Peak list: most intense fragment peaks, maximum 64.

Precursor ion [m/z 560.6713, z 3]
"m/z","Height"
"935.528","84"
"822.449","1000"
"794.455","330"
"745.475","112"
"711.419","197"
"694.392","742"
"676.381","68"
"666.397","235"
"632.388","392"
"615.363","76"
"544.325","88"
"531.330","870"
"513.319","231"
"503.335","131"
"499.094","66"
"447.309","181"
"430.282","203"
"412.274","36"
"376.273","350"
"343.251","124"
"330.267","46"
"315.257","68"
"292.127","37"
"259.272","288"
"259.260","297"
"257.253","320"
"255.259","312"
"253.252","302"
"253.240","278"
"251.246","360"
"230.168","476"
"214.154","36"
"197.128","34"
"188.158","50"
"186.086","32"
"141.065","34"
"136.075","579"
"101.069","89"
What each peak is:
b(5) 822.449
b(3) 531.330
b(4) 694.392
imm(Y) 136.075
whole tag 230.168
y(4) 632.388
y(1) 376.273
a(5) 794.455
a(4) 666.397
b(3)-H2O 513.319
b(2) 430.282
y(2) 447.309
a(3) 503.335
b(1) 343.251
y(5) 745.475
imm(Q) 101.069
y(3)-NH3 544.325
b(6) 935.528
y(4)-NH3 615.363
b(4)-H2O 676.381
a(1) 315.257
int. YQ 292.127
b(2)-H2O 412.274
int. AN 186.086
Interpretation: [+229.1629]-LSTYQILANAK[+229.1629]
P(correct): 99%
Modified residues: a TMT 6/10/11-plex tag on the N-terminus and a TMT 6/10/11-plex tag on K11 | Elemental formula: C71[13C]8H132N16[15N]2O21 | Mass error: -6.1 ppm | Intensity explained: 71% | From protein: MICOS complex subunit MIC60 (MGAL_10B032260, A0A8B6F587) | Protein's organism: Mytilus galloprovincialis | Observed mass: 1678.992 Da | Order taken from the database: A8-N9

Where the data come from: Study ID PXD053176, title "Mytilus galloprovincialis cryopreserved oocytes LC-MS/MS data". The sample under study is from Mytilus galloprovincialis. The sample: material: oocytes; multiplexed conditions: seawater control, DMSO 1.5 M, ethylene glycol 1.5 M, each cryoprotectant with flash freezing or monitored slow freezing; fraction: 7. Digest: trypsin. Run on LTQ Orbitrap Elite.